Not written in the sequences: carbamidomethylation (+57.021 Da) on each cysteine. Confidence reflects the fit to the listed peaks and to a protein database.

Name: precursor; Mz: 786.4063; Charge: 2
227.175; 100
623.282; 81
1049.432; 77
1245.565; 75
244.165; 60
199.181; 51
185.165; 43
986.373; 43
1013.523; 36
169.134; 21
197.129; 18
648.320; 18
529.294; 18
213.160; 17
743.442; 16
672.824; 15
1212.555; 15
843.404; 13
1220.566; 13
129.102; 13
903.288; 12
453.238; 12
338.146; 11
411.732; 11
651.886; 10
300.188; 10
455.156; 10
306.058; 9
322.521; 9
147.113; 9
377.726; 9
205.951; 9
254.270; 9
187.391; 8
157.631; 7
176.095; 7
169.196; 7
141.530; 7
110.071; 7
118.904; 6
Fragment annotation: y1 +K = 147.113, y2 +P = 244.165, y5 +GLD = 529.294, y9 = 1013.523, b2 +LV = 213.160, b3 +S = 300.188, y1-H2O = 129.102, a2 = 185.165
Candidate: LVSMQENLQGLDPK (highly likely, 90%)
Mods: none
Molecular formula: C67H114N18O23S
Monoisotopic mass: 1570.8025 Da
Error: -2.8 ppm
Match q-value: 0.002
Protein: Scavenger receptor class A member 3 (Scara3, Q8C850)
Residues: 98-111
Organism: Mus musculus

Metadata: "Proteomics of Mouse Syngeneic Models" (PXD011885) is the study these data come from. Species sampled: Mus musculus. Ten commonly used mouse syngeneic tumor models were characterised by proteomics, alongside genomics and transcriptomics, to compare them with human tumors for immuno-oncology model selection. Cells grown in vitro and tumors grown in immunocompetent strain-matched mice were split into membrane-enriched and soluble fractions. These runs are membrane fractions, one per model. Conditions of this sample: strain: MC38; tumor type: colorectal cancer; extract: membrane-enriched fraction. The peptides result from digestion with trypsin. For these measurements the instrument was Q Exactive and fragmentation was done by HCD.